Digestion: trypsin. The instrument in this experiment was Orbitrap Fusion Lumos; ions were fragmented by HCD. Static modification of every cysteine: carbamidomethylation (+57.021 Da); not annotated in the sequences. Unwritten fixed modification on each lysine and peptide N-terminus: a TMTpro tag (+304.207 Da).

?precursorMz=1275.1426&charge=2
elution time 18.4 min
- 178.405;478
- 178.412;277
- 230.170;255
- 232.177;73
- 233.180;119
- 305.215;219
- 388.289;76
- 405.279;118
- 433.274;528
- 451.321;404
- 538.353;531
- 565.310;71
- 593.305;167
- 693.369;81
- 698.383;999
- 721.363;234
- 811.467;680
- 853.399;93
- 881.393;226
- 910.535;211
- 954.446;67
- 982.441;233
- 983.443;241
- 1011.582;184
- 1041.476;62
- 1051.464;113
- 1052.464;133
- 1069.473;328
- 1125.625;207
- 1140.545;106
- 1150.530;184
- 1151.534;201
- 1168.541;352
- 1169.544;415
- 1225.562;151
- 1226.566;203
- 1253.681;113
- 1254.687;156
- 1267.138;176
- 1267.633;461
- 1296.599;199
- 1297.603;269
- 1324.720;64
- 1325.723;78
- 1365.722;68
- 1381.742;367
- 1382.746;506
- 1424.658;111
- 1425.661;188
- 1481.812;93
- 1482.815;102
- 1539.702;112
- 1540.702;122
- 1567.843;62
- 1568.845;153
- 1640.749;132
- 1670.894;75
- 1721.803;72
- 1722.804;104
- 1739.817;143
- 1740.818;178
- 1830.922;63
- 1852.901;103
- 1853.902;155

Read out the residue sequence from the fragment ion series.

Converting the precursor at m/z 1275.1426 (2+) to neutral mass gives 2548.271 Da.

y ions, from the C-terminus, starting at water plus a proton (19.018):
y1 451.321: +432.303 = K(+304.21)
y2 538.353: +87.032 = S
y3 698.383: +160.030 = C(+57.02)
y4 811.467: +113.084 = L/I
y5 910.535: +99.068 = V
y6 1011.582: +101.047 = T
y7 1125.625: +114.043 = N
y8 1253.681: +128.056 = Q
y9 1324.720: +71.039 = A
y10 1381.742: +57.022 = G
y12 1567.843: +186.101 = a gap, perhaps S + V
Taking the last y ion from MH+ leaves 981.43 = a gap (residues unknown)

b series read N-terminus first; origin at a proton (1.007):
b1 433.274: +432.267 = Q with the terminal +304.21
b2 593.305: +160.031 = C(+57.02)
b3 721.363: +128.058 = Q
b4 881.393: +160.030 = C(+57.02)
b5 982.441: +101.048 = T
b6 1069.473: +87.032 = S
b7 1168.541: +99.068 = V
b8 1225.562: +57.021 = G
b9 1296.599: +71.037 = A
b10 1424.658: +128.059 = Q

The match is the peptide QCQCTSVGAQNTVICSK. Its calculated mass is 2548.269 Da. Note that the steps do not separate L from I.

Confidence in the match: confident
What each peak is: y1 at 451.32; y2 at 538.35; y3 at 698.38; y4 at 811.47; y5 at 910.54; y6 at 1011.58; y7 at 1125.63; y8 at 1253.68; y9 at 1324.72; y10 at 1381.74; y12 at 1567.84; b1 at 433.27; b2 at 593.31; b3 at 721.36; b4 at 881.39; b5 at 982.44; b6 at 1069.47; b7 at 1168.54; b8 at 1225.56; b9 at 1296.60; b10 at 1424.66; b6-H2O at 1051.46; b7-H2O at 1150.53; b13-NH3 at 1721.80; a1 at 405.28; a2 at 565.31; a3 at 693.37; a4 at 853.40; a5 at 954.45; a6 at 1041.48; a7 at 1140.55; whole tag at 305.22; b5 iso1 at 983.44; b6-H2O iso1 at 1052.46; b7-H2O iso1 at 1151.53; b7 iso1 at 1169.54; b8 iso1 at 1226.57; y8 iso1 at 1254.69; b9 iso1 at 1297.60; y9 iso1 at 1325.72; y10 iso1 at 1382.75; b10 iso1 at 1425.66; b13-NH3 iso1 at 1722.80